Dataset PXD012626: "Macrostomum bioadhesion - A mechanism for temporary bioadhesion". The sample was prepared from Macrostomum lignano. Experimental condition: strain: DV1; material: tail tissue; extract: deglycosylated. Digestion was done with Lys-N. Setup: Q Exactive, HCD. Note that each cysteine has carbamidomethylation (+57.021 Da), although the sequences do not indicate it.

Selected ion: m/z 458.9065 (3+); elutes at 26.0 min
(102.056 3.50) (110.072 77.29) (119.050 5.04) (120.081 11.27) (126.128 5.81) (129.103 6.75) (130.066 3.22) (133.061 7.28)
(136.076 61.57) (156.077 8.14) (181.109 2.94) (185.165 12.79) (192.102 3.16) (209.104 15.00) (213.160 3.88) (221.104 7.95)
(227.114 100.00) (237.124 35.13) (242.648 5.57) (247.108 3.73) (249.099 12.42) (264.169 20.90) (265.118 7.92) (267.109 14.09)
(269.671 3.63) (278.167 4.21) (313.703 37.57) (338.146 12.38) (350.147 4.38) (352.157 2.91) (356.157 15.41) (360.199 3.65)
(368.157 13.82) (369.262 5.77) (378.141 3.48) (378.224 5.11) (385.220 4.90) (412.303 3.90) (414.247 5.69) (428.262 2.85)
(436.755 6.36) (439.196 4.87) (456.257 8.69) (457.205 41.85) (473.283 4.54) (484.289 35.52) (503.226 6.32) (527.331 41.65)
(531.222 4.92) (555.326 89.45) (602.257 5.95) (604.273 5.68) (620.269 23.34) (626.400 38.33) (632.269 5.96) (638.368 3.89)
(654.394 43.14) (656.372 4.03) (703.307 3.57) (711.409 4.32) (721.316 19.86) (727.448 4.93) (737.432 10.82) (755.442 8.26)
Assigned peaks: 227.114 (y2 +HA) | 356.157 (y3 +E) | 457.205 (y4 +T) | 620.269 (y5 +Y) | 721.316 (y6 +T) | 213.160 (b2 +VI) | 369.262 (b3 +R) | 484.289 (b4 +D) | 242.648 (b4²⁺) | 555.326 (b5 +A) | 278.167 (b5²⁺) | 654.394 (b6 +V) | 755.442 (b7 +T) | 378.224 (b7²⁺) | 209.104 (y2-H2O) | 338.146 (y3-H2O) | 439.196 (y4-H2O) | 602.257 (y5-H2O) | 703.307 (y6-H2O) | 352.157 (y6-H2O²⁺) | 737.432 (b7-H2O) | 185.165 (a2) | 527.331 (a5) | 626.400 (a6) | 727.448 (a7) | 237.124 (int(TY-CO)) | 247.108 (int(TY-H2O)) | 249.099 (int(EH-H2O)) | 265.118 (int(TY)) | 267.109 (int(EH)) | 350.147 (int(TEH-H2O)) | 368.157 (int(TEH)) | 385.220 (int(IRD)) | 456.257 (int(IRDA)) | 531.222 (int(YTEH)) | 102.056 (imm E) | 110.072 (imm H) | 136.076 (imm Y)
Rank 1: VIRDAVTYTEHA
Assignment confidence: secure, 99%
PTMs: none
Intensity explained: 81%
Bond coverage: 9 of 11
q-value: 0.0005
Neutral mass: 1373.698 Da
Termini: one end was not made by the enzyme
Order taken from the database: V1-I2, H11-A12